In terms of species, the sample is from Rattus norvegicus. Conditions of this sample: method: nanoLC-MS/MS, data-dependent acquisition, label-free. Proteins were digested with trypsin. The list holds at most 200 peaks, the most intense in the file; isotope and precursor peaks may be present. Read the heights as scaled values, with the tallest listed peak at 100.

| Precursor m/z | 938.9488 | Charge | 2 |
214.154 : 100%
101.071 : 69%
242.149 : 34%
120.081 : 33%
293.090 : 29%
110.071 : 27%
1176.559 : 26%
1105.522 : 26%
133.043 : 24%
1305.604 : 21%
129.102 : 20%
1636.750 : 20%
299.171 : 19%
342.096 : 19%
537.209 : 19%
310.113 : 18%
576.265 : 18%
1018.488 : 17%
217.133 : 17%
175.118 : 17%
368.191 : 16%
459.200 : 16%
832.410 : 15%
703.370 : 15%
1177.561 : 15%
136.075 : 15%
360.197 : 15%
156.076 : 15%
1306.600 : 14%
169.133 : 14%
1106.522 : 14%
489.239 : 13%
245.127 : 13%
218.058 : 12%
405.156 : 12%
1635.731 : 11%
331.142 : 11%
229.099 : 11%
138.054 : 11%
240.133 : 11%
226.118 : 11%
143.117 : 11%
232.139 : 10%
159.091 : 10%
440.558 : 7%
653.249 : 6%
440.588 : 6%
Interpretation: (cam)-ALGC(cam)LEASWETIEQGR
ID confidence: moderate, 70%
Not ruled out: none of these, very low, 30%
Observed mass: 1875.883 Da
Peaks accounted for: y1 (175.118), y2 (232.139), y3 (360.197), y4 (489.239), y6 (703.370), y7 (832.410), y8 (1018.488), y9 (1105.522), y10 (1176.559), y11 (1305.604), y14 (1635.731), b2 (242.149), b3 (299.171), b4 (459.200), a1 (101.071), a2 (214.154), internal GC(cam) (218.058), internal LGC(cam) (331.142), Imm-C(cam) (133.043), Imm-W (159.091), y9 13C (1106.522), y10 13C (1177.561), y11 13C (1306.600)